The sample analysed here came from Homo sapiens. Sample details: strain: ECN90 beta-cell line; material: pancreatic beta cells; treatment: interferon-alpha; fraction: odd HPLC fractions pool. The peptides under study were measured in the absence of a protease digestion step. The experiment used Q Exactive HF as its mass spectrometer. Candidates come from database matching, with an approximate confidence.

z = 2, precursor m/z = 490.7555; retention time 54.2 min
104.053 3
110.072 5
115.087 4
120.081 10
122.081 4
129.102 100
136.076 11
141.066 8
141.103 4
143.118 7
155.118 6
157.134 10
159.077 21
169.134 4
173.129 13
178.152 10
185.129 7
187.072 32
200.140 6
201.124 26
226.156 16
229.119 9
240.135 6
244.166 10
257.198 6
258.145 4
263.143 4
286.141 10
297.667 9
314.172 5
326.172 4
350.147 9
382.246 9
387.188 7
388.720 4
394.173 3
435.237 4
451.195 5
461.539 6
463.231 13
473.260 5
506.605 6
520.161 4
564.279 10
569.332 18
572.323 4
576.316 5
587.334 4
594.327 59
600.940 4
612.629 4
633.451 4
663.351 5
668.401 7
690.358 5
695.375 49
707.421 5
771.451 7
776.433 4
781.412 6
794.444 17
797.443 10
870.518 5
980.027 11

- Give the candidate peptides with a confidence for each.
  1. GEVTPDHLI	98%

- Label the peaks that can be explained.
  110.072 -> Imm-H, 159.077 -> a2, 187.072 -> b2, 240.135 -> y4-18^2, 258.145 -> a3, 286.141 -> b3, 297.667 -> y5^2, 350.147 -> int. PDH, 382.246 -> y3, 387.188 -> b4, 388.720 -> y7-18^2, 451.195 -> int. TPDH, 463.231 -> int. PDHL, 576.316 -> y5-18, 594.327 -> y5, 695.375 -> y6, 776.433 -> y7-18, 794.444 -> y7

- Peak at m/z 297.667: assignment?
  What appears at m/z 297.667 is y5^2, namely the last 5 residues (PDHLI), charge 2+.